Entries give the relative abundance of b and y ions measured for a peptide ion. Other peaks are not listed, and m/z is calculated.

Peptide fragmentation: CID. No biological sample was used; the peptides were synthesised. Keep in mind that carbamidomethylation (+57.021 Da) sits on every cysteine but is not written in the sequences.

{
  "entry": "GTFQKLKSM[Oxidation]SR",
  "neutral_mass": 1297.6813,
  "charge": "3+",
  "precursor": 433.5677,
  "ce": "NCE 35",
  "peak_mz": [131.579, 159.076, 175.119, 248.613, 262.151, 312.660, 369.202, 402.242, 409.186, 496.218, 497.279, 519.276, 562.298, 562.792, 570.813, 624.313, 675.382, 737.397, 803.477],
  "abundance": [3, 8, 3, 5, 4, 8, 23, 3, 7, 29, 31, 1, 11, 3, 100, 7, 5, 4, 1],
  "ion": ["y2(2+)", "b2", "y1", "y4(2+)", "y2", "y5(2+)", "y6(2+)", "b7(2+)", "y3", "y4", "y8(2+)", "b9(2+)", "b5", "b10(2+)", "y9(2+)", "y5", "b6", "y6", "b7"]
}

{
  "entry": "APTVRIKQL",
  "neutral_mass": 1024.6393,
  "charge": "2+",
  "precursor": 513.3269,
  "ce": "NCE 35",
  "peak_mz": [169.097, 260.160, 270.145, 329.224, 369.213, 378.758, 383.750, 388.255, 429.282, 447.780, 477.808, 501.340, 525.314, 638.398, 657.441, 756.509, 766.493, 857.557, 894.552, 954.609],
  "abundance": [4, 10, 3, 3, 6, 2, 7, 7, 18, 100, 93, 14, 15, 12, 11, 10, 74, 21, 2, 1],
  "ion": ["b2", "y2", "b3", "y5(2+)", "b4", "y6(2+)", "b7(2+)", "y3", "y7(2+)", "b8(2+)", "y8(2+)", "y4", "b5", "b6", "y5", "y6", "b7", "y7", "b8", "y8"]
}

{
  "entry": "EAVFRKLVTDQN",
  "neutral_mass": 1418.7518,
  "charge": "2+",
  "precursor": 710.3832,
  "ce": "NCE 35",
  "peak_mz": [261.119, 300.155, 376.146, 422.756, 447.224, 472.290, 477.194, 487.275, 522.814, 560.809, 576.262, 580.327, 603.325, 610.343, 644.356, 645.862, 689.346, 731.420, 817.441, 844.504, 943.572, 973.543, 1044.620, 1120.611, 1159.647, 1219.679],
  "abundance": [18, 5, 9, 3, 3, 5, 21, 5, 3, 8, 21, 41, 20, 9, 26, 29, 15, 17, 14, 44, 100, 8, 17, 9, 76, 2],
  "ion": ["y2", "b3", "y3", "b7(2+)", "b4", "b8(2+)", "y4", "y8(2+)", "b9(2+)", "y9(2+)", "y5", "b10(2+)", "b5", "y10(2+)", "b11(2+)", "y11(2+)", "y6", "b6", "y7", "b7", "b8", "y8", "b9", "y9", "b10", "y10"]
}

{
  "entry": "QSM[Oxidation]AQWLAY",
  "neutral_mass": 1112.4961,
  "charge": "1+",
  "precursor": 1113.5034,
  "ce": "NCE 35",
  "peak_mz": [434.170, 552.282, 562.229, 680.340, 748.308, 751.377, 861.392, 898.413, 932.429],
  "abundance": [6, 3, 9, 3, 16, 2, 60, 9, 100],
  "ion": ["b4", "y4", "b5", "y5", "b6", "y6", "b7", "y7", "b8"]
}

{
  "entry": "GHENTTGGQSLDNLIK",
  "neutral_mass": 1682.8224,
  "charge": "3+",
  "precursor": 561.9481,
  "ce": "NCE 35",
  "peak_mz": [195.088, 260.197, 320.638, 349.149, 358.221, 373.281, 377.659, 401.737, 438.173, 441.689, 465.766, 485.205, 487.324, 494.277, 522.788, 539.221, 541.747, 573.312, 599.260, 602.351, 623.836, 640.269, 656.282, 680.857, 697.290, 712.824, 715.435, 745.378, 754.311, 769.366, 802.467, 813.908, 882.370, 930.525, 969.402, 1044.568],
  "abundance": [2, 8, 3, 2, 5, 3, 5, 19, 3, 41, 12, 46, 7, 7, 15, 8, 32, 5, 8, 54, 3, 20, 7, 2, 14, 15, 56, 3, 10, 100, 58, 2, 10, 3, 3, 3],
  "ion": ["b2", "y2", "b6(2+)", "b7(2+)", "y6(2+)", "y3", "b8(2+)", "y7(2+)", "b4", "b9(2+)", "y8(2+)", "b10(2+)", "y4", "y9(2+)", "y10(2+)", "b5", "b11(2+)", "y11(2+)", "b12(2+)", "y5", "y12(2+)", "b6", "b13(2+)", "y13(2+)", "b7", "b14(2+)", "y6", "y14(2+)", "b8", "b15(2+)", "y7", "y15(2+)", "b9", "y8", "b10", "y10"]
}

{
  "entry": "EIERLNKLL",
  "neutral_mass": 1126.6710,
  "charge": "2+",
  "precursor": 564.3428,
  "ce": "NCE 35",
  "peak_mz": [243.134, 245.186, 373.281, 378.758, 442.253, 443.279, 487.324, 498.795, 499.821, 528.278, 641.362, 755.405, 756.509, 883.500, 885.552, 996.584],
  "abundance": [4, 10, 4, 3, 6, 3, 1, 100, 34, 4, 6, 12, 6, 31, 5, 1],
  "ion": ["b2", "y2", "y3", "y6(2+)", "b7(2+)", "y7(2+)", "y4", "b8(2+)", "y8(2+)", "b4", "b5", "b6", "y6", "b7", "y7", "b8"]
}

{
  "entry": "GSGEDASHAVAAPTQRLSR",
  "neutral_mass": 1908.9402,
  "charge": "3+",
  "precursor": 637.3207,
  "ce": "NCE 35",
  "peak_mz": [331.125, 371.144, 429.251, 446.152, 464.770, 500.288, 517.189, 527.233, 531.336, 549.823, 575.760, 585.341, 604.221, 653.871, 697.387, 732.905, 741.280, 790.419, 812.317, 854.940, 857.495, 868.422, 883.451, 911.385, 982.422, 1053.460],
  "abundance": [2, 2, 12, 3, 12, 21, 2, 27, 2, 37, 1, 49, 4, 63, 82, 72, 7, 100, 8, 19, 2, 6, 47, 8, 3, 2],
  "ion": ["b4", "b8(2+)", "y7(2+)", "b5", "y8(2+)", "y9(2+)", "b6", "b12(2+)", "y4", "y10(2+)", "b13(2+)", "y11(2+)", "b7", "y12(2+)", "y13(2+)", "y14(2+)", "b8", "y15(2+)", "b9", "y16(2+)", "y7", "b18(2+)", "y17(2+)", "b10", "b11", "b12"]
}

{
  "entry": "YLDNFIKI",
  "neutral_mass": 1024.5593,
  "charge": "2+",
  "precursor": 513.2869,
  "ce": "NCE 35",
  "peak_mz": [260.197, 277.155, 373.281, 375.213, 392.182, 447.740, 506.225, 520.349, 634.392, 653.293, 749.419, 766.377, 862.503, 894.472],
  "abundance": [26, 21, 7, 2, 15, 15, 2, 1, 8, 8, 100, 31, 7, 19],
  "ion": ["y2", "b2", "y3", "y6(2+)", "b3", "b7(2+)", "b4", "y4", "y5", "b5", "y6", "b6", "y7", "b7"]
}

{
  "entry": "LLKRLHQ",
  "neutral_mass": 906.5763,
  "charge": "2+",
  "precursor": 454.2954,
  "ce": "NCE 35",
  "peak_mz": [147.076, 227.175, 277.164, 284.135, 341.211, 355.270, 381.261, 397.753, 511.371, 553.320, 624.456, 681.415, 761.514, 794.500],
  "abundance": [29, 9, 2, 15, 58, 2, 100, 53, 10, 31, 22, 62, 96, 3],
  "ion": ["y1", "b2", "y4(2+)", "y2", "y5(2+)", "b3", "b6(2+)", "y6(2+)", "b4", "y4", "b5", "y5", "b6", "y6"]
}